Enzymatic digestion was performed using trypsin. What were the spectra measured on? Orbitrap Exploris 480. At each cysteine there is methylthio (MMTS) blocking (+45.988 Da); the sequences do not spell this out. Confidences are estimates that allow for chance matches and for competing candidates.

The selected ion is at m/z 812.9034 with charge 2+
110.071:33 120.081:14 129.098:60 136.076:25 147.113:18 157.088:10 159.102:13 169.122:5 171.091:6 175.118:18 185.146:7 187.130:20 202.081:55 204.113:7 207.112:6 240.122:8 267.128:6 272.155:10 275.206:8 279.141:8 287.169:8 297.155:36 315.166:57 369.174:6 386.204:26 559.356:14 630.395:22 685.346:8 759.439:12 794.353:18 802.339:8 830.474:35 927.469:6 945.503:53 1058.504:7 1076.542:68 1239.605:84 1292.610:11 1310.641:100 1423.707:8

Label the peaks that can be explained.
147.113,y1 +K
275.206,y2 +K
559.356,y5 +GNL
630.395,y6 +A
759.439,y7 +E
830.474,y8 +A
945.503,y9 +D
1076.542,y10 +M
1239.605,y11 +Y
1310.641,y12 +A
202.081,b2 +NS
315.166,b3 +I
386.204,b4 +A
297.155,b3-H2O
369.174,b4-NH3
287.169,a3
136.076,immonium Y

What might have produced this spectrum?
NSIAYMDAEAGNLKK
Match confidence: 0.99

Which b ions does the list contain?
b2, b3 and b4.